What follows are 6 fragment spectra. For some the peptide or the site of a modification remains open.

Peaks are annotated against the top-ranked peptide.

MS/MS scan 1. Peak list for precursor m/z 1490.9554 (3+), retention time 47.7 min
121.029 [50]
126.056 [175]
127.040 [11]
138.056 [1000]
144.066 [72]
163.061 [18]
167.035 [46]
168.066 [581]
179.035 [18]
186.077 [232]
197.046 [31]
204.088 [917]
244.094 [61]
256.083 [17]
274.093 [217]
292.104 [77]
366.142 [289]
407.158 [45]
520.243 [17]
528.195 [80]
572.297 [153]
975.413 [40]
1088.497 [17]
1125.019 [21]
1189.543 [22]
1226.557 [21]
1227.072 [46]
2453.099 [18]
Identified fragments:
* 572.297 = y4
* 975.413 = y7 +QC(cam)D
* 1088.497 = y8 +I
* 1189.543 = y9 +T
* 244.094 = b2 +DQ
* 407.158 = b3 +Y
* 520.243 = b4 +I
* 138.056 = HexNAc fragment
* 144.066 = HexNAc fragment
* 168.066 = HexNAc-2H2O
* 186.077 = HexNAc-H2O
* 204.088 = HexNAc
* 274.093 = NeuAc-H2O
* 292.104 = NeuAc
* 366.142 = HexHexNAc
* 528.195 = Hex2HexNAc
* 1125.019 = Y0++
* 1226.557 = Y1++
Assignment: DQYITPENVTIQC(cam)DPHYR, glycosylated (about 2222 Da of glycan, composition uncertain)
Certainty: good

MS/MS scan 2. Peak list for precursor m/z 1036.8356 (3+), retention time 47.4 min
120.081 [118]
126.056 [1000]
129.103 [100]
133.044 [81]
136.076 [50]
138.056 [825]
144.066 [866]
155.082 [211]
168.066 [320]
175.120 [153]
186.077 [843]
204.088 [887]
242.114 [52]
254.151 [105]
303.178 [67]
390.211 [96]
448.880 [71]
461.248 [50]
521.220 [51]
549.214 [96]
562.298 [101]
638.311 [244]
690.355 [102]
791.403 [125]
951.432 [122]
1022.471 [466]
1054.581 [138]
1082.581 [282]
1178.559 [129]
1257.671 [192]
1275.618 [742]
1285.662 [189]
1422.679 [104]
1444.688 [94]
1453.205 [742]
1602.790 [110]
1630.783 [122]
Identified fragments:
* 175.120 = y1 +R
* 303.178 = y3 +GA
* 390.211 = y4 +S
* 461.248 = y5 +A
* 562.298 = y6 +T
* 690.355 = y7 +Q
* 791.403 = y8 +T
* 951.432 = y9 +C(cam)
* 1022.471 = y10 +A
* 1178.559 = y12 +GV
* 1275.618 = y13 +P
* 638.311 = y13++
* 1422.679 = y14 +F
* 1082.581 = b10
* 1630.783 = b15
* 1054.581 = a10
* 1602.790 = a15
* 138.056 = HexNAc fragment
* 144.066 = HexNAc fragment
* 168.066 = HexNAc-2H2O
* 186.077 = HexNAc-H2O
* 204.088 = HexNAc
* 1453.205 = Y0++
* 155.082 = int. PG
* 242.114 = int. PGS
* 254.151 = int. PGV
* 549.214 = int. PGSC(cam)F
* 120.081 = F immonium
* 133.044 = C(cam) immonium
Assignment: VSVRPLAQC(cam)APGSC(cam)FPGVAC(cam)TQTASGAR, carrying O-linked sugar of composition HexNAc1 (+203.079 Da) at an undetermined site
Certainty: good

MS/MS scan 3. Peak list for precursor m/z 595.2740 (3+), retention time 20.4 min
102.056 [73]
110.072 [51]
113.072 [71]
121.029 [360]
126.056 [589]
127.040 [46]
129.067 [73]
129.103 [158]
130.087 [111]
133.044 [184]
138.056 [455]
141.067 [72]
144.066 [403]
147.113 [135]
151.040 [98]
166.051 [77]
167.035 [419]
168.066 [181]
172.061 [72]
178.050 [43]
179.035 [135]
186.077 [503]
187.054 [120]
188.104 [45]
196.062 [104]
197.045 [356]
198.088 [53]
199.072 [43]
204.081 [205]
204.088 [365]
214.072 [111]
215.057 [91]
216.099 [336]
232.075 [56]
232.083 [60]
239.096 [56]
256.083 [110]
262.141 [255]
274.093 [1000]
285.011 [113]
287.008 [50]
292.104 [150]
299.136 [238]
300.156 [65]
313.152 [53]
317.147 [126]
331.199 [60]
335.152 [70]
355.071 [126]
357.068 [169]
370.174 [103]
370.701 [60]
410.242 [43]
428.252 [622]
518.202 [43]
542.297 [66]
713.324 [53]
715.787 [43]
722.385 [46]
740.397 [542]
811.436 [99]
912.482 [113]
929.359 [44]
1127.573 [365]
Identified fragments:
* 147.113 = y1 +K
* 331.199 = y3 +PS
* 428.252 = y4 +P
* 542.297 = y5 +N
* 740.397 = y7 +PT
* 370.701 = y7++
* 811.436 = y8 +A
* 912.482 = y9 +T
* 216.099 = b2 +TN
* 317.147 = b3 +T
* 129.103 = y1-H2O
* 130.087 = y1-NH3
* 410.242 = y4-H2O
* 722.385 = y7-H2O
* 198.088 = b2-H2O
* 199.072 = b2-NH3
* 299.136 = b3-H2O
* 370.174 = b4-H2O
* 188.104 = a2
* 138.056 = HexNAc fragment
* 144.066 = HexNAc fragment
* 168.066 = HexNAc-2H2O
* 186.077 = HexNAc-H2O
* 204.088 = HexNAc
* 274.093 = NeuAc-H2O
* 292.104 = NeuAc
* 1127.573 = Y0
* 313.152 = int. PTN
Assignment: TNTAPTNPPSK with O-linked sugar of composition HexNAc1Hex1NeuAc1 (+656.228 Da) (unlocalised)
Certainty: good

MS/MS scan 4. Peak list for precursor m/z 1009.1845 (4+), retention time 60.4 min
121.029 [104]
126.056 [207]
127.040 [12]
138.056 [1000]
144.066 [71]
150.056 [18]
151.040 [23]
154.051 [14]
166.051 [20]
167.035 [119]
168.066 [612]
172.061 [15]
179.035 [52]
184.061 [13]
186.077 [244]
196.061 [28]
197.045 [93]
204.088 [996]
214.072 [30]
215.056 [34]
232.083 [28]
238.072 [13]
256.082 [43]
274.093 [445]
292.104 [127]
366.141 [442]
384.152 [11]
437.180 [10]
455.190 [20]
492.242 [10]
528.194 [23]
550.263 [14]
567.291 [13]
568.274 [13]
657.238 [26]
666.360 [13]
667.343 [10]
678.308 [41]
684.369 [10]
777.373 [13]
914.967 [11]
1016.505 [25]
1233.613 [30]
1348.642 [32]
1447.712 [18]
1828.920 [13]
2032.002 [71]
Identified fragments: nothing assigned
Assignment: no reliable match

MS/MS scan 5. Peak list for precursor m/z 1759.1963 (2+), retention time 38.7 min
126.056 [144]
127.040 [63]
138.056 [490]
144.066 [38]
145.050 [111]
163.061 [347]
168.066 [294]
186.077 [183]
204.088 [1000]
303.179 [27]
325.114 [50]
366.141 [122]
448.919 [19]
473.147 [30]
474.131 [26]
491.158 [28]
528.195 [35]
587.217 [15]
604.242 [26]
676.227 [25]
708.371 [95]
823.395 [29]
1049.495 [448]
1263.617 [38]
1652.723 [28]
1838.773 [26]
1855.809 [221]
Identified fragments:
* 303.179 = y2 +QR
* 708.371 = y5 +YEI
* 823.395 = y6 +D
* 1049.495 = y8 +PE
* 1263.617 = y10 +TI
* 491.158 = b4
* 604.242 = b5 +I
* 473.147 = b4-H2O
* 474.131 = b4-NH3
* 587.217 = b5-NH3
* 138.056 = HexNAc fragment
* 144.066 = HexNAc fragment
* 168.066 = HexNAc-2H2O
* 186.077 = HexNAc-H2O
* 204.088 = HexNAc
* 366.141 = HexHexNAc
* 528.195 = Hex2HexNAc
* 1652.723 = Y0
* 1855.809 = Y1
Assignment: C(cam)NDTIPEDYEIQR, glycosylated (about 1865 Da of glycan, composition uncertain)
Certainty: good

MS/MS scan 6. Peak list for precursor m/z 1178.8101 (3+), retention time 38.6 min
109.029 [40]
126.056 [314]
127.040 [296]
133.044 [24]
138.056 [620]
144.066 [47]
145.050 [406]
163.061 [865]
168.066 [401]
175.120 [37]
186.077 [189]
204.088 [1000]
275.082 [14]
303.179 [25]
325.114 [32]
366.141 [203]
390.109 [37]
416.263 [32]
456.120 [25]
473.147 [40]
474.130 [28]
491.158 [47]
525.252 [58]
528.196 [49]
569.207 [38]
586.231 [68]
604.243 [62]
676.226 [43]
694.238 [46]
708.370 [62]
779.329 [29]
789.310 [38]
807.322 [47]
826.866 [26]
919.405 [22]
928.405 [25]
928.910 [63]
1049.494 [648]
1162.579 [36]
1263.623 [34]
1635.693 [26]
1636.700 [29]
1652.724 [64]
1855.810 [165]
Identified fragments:
* 175.120 = y1 +R
* 303.179 = y2 +Q
* 416.263 = y3 +I
* 708.370 = y5 +YE
* 1049.494 = y8 +PED
* 525.252 = y8++
* 1162.579 = y9 +I
* 1263.623 = y10 +T
* 275.082 = b2 +C(cam)N
* 390.109 = b3 +D
* 491.158 = b4 +T
* 604.243 = b5 +I
* 473.147 = b4-H2O
* 474.130 = b4-NH3
* 586.231 = b5-H2O
* 133.044 = a1
* 138.056 = HexNAc fragment
* 144.066 = HexNAc fragment
* 168.066 = HexNAc-2H2O
* 186.077 = HexNAc-H2O
* 204.088 = HexNAc
* 366.141 = HexHexNAc
* 528.196 = Hex2HexNAc
* 826.866 = Y0++
* 928.405 = Y1++
* 1652.724 = Y0
* 1855.810 = Y1
Assignment: C(cam)NDTIPEDYEIQR with an N-glycan of about 1882 Da, composition not settled
Certainty: good

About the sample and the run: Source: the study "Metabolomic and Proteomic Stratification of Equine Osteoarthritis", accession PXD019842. Organism(s): Equus caballus. Synovial fluid from horses with varying osteoarthritis severity was analysed by label-free proteomics, both native and after ProteoMiner depletion. The study aims to find protein markers that stratify osteoarthritis severity. Proteolysis was carried out with trypsin. The mass spectrometer used for acquisition was Q Exactive.